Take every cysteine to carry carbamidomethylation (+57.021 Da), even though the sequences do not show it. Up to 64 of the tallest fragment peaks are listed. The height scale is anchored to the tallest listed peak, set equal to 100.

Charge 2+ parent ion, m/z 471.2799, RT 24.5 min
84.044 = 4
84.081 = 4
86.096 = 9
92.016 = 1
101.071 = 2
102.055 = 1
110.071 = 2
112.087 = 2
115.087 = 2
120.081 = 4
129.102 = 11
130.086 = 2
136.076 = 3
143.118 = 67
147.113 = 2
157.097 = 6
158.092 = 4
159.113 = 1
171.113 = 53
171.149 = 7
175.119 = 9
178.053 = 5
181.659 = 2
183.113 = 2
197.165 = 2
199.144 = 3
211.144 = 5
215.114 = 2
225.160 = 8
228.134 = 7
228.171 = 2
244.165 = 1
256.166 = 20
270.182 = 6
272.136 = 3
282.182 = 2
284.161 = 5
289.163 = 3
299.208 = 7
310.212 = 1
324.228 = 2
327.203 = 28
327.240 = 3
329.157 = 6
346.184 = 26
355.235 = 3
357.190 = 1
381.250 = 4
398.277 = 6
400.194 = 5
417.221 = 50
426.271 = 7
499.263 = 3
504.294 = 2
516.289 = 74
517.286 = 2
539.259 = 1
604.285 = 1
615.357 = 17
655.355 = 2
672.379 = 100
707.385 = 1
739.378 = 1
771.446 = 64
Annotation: imm. R-NH3 at 112.087; internal VG-CO at 129.102; a2 at 143.118; internal VG at 157.097; y1-NH3 at 158.092; b2 at 171.113; internal VV-CO at 171.149; y1 at 175.119; internal VV at 199.144; y2-NH3 at 215.114; internal VAG at 228.134; internal VVG at 256.166; b3 at 270.182; y3-NH3 at 272.136; y3 at 289.163; a4 at 299.208; b4 at 327.203; y4-NH3 at 329.157; y4 at 346.184; internal VVGV at 355.235; a5 at 398.277; y5-NH3 at 400.194; y5 at 417.221; b5 at 426.271; y6-NH3 at 499.263; y6 at 516.289; y7 at 615.357; y8-NH3 at 655.355; y8 at 672.379; y9 at 771.446
Possible peptides:
  AVVGVVAGGGR	0.99
PTMs: none
Monoisotopic mass: 940.5454 Da
Mass error: -0.2 ppm
Matched intensity: 87%
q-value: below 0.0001
Species: Mus musculus
Order not shown by the fragments: A1-V2

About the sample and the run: The origin of the sample is Mus musculus. The sample was digested using trypsin. Fragment spectra were generated by HCD and measured on Orbitrap Eclipse.